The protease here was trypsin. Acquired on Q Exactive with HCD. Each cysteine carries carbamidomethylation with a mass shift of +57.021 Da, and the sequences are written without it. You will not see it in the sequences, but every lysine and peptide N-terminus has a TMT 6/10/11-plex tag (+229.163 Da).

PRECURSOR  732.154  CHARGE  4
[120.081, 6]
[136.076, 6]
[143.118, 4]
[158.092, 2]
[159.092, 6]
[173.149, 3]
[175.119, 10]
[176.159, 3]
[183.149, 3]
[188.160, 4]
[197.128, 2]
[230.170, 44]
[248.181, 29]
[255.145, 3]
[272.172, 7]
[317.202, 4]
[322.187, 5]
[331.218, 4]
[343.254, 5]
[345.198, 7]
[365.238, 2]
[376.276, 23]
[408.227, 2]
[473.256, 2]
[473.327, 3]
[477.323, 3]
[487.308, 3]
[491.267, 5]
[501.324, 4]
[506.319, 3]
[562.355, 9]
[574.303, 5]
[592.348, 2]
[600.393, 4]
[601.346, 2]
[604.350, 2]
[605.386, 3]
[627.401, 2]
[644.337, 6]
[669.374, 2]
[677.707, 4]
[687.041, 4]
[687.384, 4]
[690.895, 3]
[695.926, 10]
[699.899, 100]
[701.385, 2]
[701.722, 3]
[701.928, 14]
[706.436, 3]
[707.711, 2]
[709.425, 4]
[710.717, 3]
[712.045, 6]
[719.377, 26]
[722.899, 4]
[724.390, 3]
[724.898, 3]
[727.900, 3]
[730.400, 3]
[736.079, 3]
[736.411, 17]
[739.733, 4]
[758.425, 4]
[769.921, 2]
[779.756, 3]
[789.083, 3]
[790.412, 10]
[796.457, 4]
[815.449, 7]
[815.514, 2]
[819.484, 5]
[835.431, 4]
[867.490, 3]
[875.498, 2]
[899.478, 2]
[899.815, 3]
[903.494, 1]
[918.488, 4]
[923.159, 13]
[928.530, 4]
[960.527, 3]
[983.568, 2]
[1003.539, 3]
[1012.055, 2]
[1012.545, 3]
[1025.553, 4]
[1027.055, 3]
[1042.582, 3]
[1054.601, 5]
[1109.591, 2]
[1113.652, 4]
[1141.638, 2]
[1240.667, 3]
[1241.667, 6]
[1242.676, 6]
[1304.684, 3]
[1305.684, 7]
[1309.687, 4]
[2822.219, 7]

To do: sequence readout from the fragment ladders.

Taking the precursor at m/z 732.154 with its charge of 4+, we get a neutral mass of 2924.587 Da.

y ions in order from the C-terminus, measured from water plus a proton (19.018):
y1 376.276: +357.258 = K(+229.16)
y2 562.355: +186.079 = W
y3 709.425: +147.070 = F
y4 796.457: +87.032 = S
y5 867.490: +71.033 = A
Last y ion to whole peptide (MH+): 2058.10 = an open gap

b fragments, read from the N-terminus, starting with one proton (1.007):
b1 317.202: +316.195 = S with the terminal +229.16
b3 491.267: +174.065 = perhaps S + S
b4 604.350: +113.083 = L/I
b5 719.377: +115.027 = D
b6 790.412: +71.035 = A
b7 903.494: +113.082 = L/I
b8 960.527: +57.033 = G

From b 960.527, y 867.490 and the neutral mass: 1098.58 = an open gap

The steps fix S<174.065>LDALG<1098.58>ASFWK, where a mass stands for residues that they leave open. Read L as L or I.

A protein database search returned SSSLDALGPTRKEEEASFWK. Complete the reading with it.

SS accounts for the 174.065 gap (calc. 174.064).
PTRK(tmt)EEE accounts for the 1098.58 gap (calc. 1098.587).
The whole peptide comes to 2924.585 Da, against 2924.587 measured.

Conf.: confident, 99%
Peak assignments: 230.17 cleaved tag, 719.38 b5, 376.28 y1, 736.41 y15^3+, 790.41 b6, 562.36 y2, 120.08 F immonium, 159.09 W immonium, 491.27 b3, 709.43 y3, 739.73 b17^3+, 687.04 b15^3+, 796.46 y4, 317.20 b1, 960.53 b8, 867.49 y5, 1003.54 y13-NH3^2+, 727.90 p-NH3^4+, 710.72 b16^3+, 1012.06 y13^2+, 875.50 y10-H2O^2+, 604.35 b4, 473.26 b3-H2O, 903.49 b7